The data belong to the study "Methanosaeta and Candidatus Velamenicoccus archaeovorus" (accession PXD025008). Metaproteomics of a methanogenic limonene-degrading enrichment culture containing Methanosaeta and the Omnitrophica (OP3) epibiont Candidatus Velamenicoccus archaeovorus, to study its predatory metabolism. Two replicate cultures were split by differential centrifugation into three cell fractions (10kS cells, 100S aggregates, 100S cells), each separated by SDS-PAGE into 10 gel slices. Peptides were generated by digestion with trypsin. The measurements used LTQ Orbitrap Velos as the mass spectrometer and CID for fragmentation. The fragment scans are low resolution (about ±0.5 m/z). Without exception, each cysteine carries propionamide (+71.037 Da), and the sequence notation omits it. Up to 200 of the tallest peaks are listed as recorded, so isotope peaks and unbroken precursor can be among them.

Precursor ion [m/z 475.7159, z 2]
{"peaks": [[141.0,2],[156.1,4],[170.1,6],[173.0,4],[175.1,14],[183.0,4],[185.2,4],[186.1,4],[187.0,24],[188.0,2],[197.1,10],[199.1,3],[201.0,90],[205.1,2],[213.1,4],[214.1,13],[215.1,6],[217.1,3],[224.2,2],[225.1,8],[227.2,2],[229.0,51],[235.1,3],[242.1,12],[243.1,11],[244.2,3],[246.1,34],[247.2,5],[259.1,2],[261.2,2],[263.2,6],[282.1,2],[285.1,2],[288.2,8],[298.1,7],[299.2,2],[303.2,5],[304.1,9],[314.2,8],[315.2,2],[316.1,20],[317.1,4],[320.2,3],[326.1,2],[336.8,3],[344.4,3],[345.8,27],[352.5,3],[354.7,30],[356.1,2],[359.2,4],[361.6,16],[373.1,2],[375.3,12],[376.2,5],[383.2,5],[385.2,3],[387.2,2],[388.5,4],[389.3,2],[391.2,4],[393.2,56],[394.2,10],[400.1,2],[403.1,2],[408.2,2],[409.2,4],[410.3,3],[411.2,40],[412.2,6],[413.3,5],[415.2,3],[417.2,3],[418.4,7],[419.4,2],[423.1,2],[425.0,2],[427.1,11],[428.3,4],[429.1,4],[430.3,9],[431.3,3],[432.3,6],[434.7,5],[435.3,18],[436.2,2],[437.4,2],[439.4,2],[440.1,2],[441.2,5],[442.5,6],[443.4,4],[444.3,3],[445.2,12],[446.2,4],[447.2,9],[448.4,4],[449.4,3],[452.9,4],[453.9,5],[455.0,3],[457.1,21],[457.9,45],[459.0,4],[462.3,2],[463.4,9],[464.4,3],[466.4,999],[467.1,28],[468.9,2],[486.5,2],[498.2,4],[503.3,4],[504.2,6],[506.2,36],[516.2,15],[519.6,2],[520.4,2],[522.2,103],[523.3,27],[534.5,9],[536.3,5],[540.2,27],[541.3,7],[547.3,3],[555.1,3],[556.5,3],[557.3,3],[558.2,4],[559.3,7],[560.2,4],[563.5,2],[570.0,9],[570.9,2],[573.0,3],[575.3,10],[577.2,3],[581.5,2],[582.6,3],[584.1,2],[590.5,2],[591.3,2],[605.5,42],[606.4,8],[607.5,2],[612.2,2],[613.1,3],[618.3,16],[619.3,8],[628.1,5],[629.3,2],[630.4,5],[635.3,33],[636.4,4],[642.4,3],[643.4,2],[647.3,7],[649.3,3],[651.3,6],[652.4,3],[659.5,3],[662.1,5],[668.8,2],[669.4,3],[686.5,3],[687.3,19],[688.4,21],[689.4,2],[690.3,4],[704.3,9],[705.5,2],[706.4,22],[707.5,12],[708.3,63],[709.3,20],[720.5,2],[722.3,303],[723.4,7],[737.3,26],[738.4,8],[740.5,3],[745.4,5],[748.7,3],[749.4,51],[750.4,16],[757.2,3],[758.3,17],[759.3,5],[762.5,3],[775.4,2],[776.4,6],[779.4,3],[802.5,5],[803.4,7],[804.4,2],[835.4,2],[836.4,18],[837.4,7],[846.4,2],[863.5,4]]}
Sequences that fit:
1. DISEAMER 99%
Bonds covered: 3 of 7
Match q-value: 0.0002
Precursor neutral mass: 949.417 Da
Order taken from the database: D1-I2, A5-R8
Identified fragments:
- 506.2: y4+
- 635.3: y5+
- 722.3: y6+
- 229.0: b2+
- 316.1: b3+
- 201.0: a2+
- 466.4: parent-H2O++
- 636.4: y5+ 13C
- 723.4: y6+ 13C